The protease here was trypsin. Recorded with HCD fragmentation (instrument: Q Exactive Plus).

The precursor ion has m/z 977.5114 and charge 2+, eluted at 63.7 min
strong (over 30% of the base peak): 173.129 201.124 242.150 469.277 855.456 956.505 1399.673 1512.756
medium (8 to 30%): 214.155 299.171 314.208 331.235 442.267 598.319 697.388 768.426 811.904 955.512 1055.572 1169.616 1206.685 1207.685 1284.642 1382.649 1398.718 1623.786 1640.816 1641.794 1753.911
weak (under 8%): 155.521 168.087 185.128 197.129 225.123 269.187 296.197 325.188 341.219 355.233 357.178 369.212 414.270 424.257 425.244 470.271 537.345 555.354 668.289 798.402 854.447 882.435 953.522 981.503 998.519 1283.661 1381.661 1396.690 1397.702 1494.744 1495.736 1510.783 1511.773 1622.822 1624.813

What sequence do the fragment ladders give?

Precursor at m/z 977.5114 and 2+, hence neutral mass 1953.008 Da.

We read the y series from the C-terminus, starting from water plus a proton (19.018):
y1 185.128: +166.110 = R(+10.01)
y2 299.171: +114.043 = N
y4 469.277: +170.106 = a gap (could be A + V, or G + L/I, in either order)
y5 598.319: +129.042 = E
y6 697.388: +99.069 = V
y7 768.426: +71.038 = A
y8 855.456: +87.030 = S
y9 956.505: +101.049 = T
y10 1055.572: +99.067 = V
y11 1169.616: +114.044 = N
y12 1284.642: +115.026 = D
y13 1399.673: +115.031 = D
y14 1512.756: +113.083 = L/I
y15 1640.816: +128.060 = Q
y16 1753.911: +113.095 = L/I
The whole peptide (MH+) lies 200.10 above the last y ion, matching a gap (could be L/I + S, or T + V, in either order)

With a proton (1.007) as the starting point, the b ladder from the N-terminus reads:
b2 201.124: +200.117 = a gap (could be L/I + S, or T + V, in either order)
b3 314.208: +113.084 = L/I
b4 442.267: +128.059 = Q
b5 555.354: +113.087 = L/I
b? 998.519: +443.165 = a gap of unknown composition

Result: <200.117>LQLDDNVTSAVE<170.106>NR[+10.0083], incomplete where a mass is shown. L stands for leucine or isoleucine, which have the same mass.

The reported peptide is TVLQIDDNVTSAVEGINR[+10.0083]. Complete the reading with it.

200.117 = TV (calculated 200.116)
170.106 = GI (calculated 170.106)
Calculated mass 1953.004 Da; observed 1953.008 Da.

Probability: 99%
Assignments: 173.129 a(2) | 185.128 y(1) | 201.124 b(2) | 214.155 int(LQ-CO) | 242.150 int(LQ) | 296.197 b(3)-H2O | 299.171 y(2) | 314.208 b(3) | 341.219 int(VLQ) | 355.233 int(LQI) | 357.178 int(QID) | 414.270 a(4) | 424.257 b(4)-H2O | 425.244 b(4)-NH3 | 442.267 b(4) | 469.277 y(4) | 537.345 b(5)-H2O | 555.354 b(5) | 598.319 y(5) | 697.388 y(6) | 768.426 y(7) | 811.904 y(15)-H2O++ | 855.456 y(8) | 956.505 y(9) | 998.519 b(9) | 1055.572 y(10) | 1169.616 y(11) | 1284.642 y(12) | 1381.661 y(13)-H2O | 1382.649 y(13)-NH3 | 1399.673 y(13) | 1494.744 y(14)-H2O | 1495.736 y(14)-NH3 | 1512.756 y(14) | 1623.786 y(15)-NH3 | 1640.816 y(15) | 1753.911 y(16)